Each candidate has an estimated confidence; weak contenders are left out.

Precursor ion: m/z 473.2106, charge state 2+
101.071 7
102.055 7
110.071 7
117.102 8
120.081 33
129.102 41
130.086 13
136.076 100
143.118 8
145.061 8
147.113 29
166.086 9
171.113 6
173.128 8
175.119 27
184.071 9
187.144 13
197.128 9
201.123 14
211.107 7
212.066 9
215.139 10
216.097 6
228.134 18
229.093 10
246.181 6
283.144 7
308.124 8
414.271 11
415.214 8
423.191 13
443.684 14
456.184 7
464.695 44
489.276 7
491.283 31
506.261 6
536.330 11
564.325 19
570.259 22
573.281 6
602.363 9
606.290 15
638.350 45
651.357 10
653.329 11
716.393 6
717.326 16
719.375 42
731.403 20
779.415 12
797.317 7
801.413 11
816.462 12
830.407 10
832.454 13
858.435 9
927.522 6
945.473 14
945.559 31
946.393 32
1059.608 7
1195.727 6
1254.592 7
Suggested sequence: NNFFM(ox)EK
Confidence: 0.99
Molecular formula: C42H60N10O13S; Share of listed intensity explained: 26%; Bonds covered: 4 of 6; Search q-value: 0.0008; Residues the ladder does not order: M5-E6
Peak identities: 147.113 (y1), 423.191 (y3), 570.259 (y4), 717.326 (y5), 229.093 (b2), 129.102 (y1-H2O), 130.086 (y1-NH3), 506.261 (y4-CH4SO), 653.329 (y5-CH4SO), 212.066 (b2-NH3), 464.695 (prec-NH3²⁺), 102.055 (Imm-E), 120.081 (Imm-F)

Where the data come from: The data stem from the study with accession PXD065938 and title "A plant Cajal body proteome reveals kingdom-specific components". The sample material stems from Nicotiana benthamiana. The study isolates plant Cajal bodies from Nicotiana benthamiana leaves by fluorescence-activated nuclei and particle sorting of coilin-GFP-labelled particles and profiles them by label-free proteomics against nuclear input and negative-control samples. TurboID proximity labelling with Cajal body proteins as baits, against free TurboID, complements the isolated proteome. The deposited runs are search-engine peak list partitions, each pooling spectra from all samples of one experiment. The sample: material: leaf nuclear fractions and isolated Cajal bodies; extract: fluorescence-activated sorted nuclei and particles, crosslink reversed; method: label-free, Orbitrap Exploris 480, top20 HCD; pooled peak list. Digestion was done with trypsin. The peak lists were processed by MaxQuant, which moves fragments of known charge to their 1+ m/z.